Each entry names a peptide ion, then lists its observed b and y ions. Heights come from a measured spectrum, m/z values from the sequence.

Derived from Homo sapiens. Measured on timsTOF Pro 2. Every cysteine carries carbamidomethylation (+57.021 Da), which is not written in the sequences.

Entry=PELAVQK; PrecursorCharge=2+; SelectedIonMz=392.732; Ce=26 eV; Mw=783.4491
mass	RelativeIntensity	ion
227.103	843	b2+
275.171	350	y2+
340.187	999	b3+
374.240	973	y3+
411.224	610	b4+
445.277	714	y4+
510.292	908	b5+
558.361	130	y5+
687.404	636	y6+

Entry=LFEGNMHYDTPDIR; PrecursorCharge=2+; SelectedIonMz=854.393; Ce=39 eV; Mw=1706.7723
mass	RelativeIntensity	ion
288.203	999	y2+
390.202	135	b3+
403.230	98	y3+
500.283	385	y4+
561.267	123	b5+
601.330	291	y5+
692.307	209	b6+
716.357	242	y6+
829.366	188	b7+
879.421	483	y7+
992.429	172	b8+
1016.480	86	y8+
1107.456	41	b9+
1147.520	135	y9+
1208.504	94	b10+
1261.563	45	y10+
1318.584	164	y11+
1420.584	176	b12+
1533.668	45	b13+

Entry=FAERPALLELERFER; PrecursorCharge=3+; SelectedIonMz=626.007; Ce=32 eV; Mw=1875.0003
mass	RelativeIntensity	ion
425.233	749	y6++
504.257	999	b4+
686.883	162	y11++
713.396	137	b12++
785.430	425	b7+
851.452	537	b14++
1027.557	712	b9+

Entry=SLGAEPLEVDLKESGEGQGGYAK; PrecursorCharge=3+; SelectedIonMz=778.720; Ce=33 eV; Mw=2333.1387
mass	RelativeIntensity	ion
329.182	348	b4+
458.225	543	b5+
605.789	717	y12++
662.331	250	y13++
680.336	119	y7+
769.378	576	y15++
797.404	119	b8+
809.379	239	y8+
938.968	966	y18++
953.432	271	y10+
1003.489	141	y19++
1039.008	923	y20++
1067.519	999	y21++
1438.681	109	y14+

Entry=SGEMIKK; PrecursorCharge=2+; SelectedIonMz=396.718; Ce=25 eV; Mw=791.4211
mass	RelativeIntensity	ion
274.103	753	b3+
275.208	950	y2+
405.144	999	b4+
518.228	213	b5+
519.332	917	y4+
648.375	835	y5+
705.396	704	y6+

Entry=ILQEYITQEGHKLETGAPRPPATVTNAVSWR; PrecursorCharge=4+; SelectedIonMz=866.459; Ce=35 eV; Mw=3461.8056
mass	RelativeIntensity	ion
355.234	785	b3+
448.230	196	y3+
484.277	375	b4+
647.340	410	b5+
649.846	464	y12++
720.878	642	b12++
732.379	464	y6+
760.424	482	b6+
777.420	357	b13++
890.976	999	y17++
955.498	196	y18++
956.494	660	b17++
989.530	196	b8+

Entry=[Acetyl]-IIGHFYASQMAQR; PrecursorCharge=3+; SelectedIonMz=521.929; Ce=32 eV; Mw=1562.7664
mass	RelativeIntensity	ion
326.207	139	b3+
466.237	999	b8++
477.727	846	y8++
633.314	278	y5+
791.383	721	y7+
954.446	569	y8+
1101.515	458	y9+

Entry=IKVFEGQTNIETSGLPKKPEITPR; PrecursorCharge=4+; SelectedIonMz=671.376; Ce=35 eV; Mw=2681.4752
mass	RelativeIntensity	ion
242.186	251	b2+
341.255	387	b3+
420.751	393	y7++
452.250	271	b8++
484.798	335	y8++
486.303	277	y4+
488.323	200	b4+
533.324	406	y9++
589.866	97	y10++
615.346	213	y5+
617.366	155	b5+
618.377	361	y11++
661.893	64	y12++
712.399	999	y6+
712.417	844	y13++
724.375	451	b13++
802.446	329	b7+
840.494	129	y7+
903.493	239	b8+
941.026	161	y17++
968.589	84	y8+
1017.536	90	b9+
1065.641	64	y9+
1171.621	77	y21++

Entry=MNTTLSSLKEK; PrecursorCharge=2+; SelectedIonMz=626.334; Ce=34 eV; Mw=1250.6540
mass	RelativeIntensity	ion
246.091	740	b2+
347.138	469	b3+
404.250	679	y3+
517.334	999	y4+
561.270	456	b5+
604.366	530	y5+
691.398	148	y6+
804.483	481	y7+
905.530	407	y8+
1006.578	136	y9+

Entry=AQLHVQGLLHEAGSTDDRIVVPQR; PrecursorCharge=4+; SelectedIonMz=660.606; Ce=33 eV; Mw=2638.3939
mass	RelativeIntensity	ion
303.178	58	y2+
313.187	294	b3+
367.701	126	b7++
400.230	158	y3+
424.243	216	b8++
434.280	310	y7++
450.246	131	b4+
491.793	999	y8++
499.299	273	y4+
549.307	300	y9++
549.314	174	b5+
598.367	210	y5+
599.831	126	y10++
613.836	174	b11++
643.347	368	y11++
649.354	216	b12++
671.857	426	y12++
677.373	321	b6+
677.865	379	b13++
707.376	652	y13++
711.451	436	y6+
734.394	321	b7+
771.897	415	y14++
771.905	783	b15++
829.418	53	b16++
840.427	221	y15++
847.478	216	b8+
867.552	58	y7+
896.969	337	y16++
960.562	326	b9+
982.021	174	y18++
1046.051	152	y19++
1095.585	147	y20++
1097.606	189	y9+
1120.593	263	b21++

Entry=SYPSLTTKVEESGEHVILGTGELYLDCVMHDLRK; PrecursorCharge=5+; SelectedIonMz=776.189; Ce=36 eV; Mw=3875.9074
mass	RelativeIntensity	ion
348.155	255	b3+
416.298	637	y3+
529.765	999	y8++
531.325	754	y4+
668.384	98	y5+
799.424	98	y6+
874.927	813	y14++
1010.503	98	y17++
1067.045	215	y18++
1173.550	127	y9+

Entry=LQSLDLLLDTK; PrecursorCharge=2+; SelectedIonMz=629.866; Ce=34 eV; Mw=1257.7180
mass	RelativeIntensity	ion
242.150	526	b2+
248.160	999	y2+
329.182	815	b3+
363.187	736	y3+
476.271	184	y4+
589.356	131	y5+
702.440	565	y6+
817.467	539	y7+
930.551	473	y8+
1011.572	749	b9+
1017.583	762	y9+

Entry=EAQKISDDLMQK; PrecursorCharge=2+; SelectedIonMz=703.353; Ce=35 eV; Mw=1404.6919
mass	RelativeIntensity	ion
275.171	215	y2+
329.146	158	b3+
406.212	367	y3+
457.241	79	b4+
519.296	378	y4+
570.325	999	b5+
634.323	739	y5+
657.357	124	b6+
749.350	215	y6+
772.384	158	b7+
836.382	243	y7+
887.411	62	b8+
949.466	141	y8+
1000.495	164	b9+
1077.561	237	y9+
1131.535	333	b10+
1205.620	147	y10+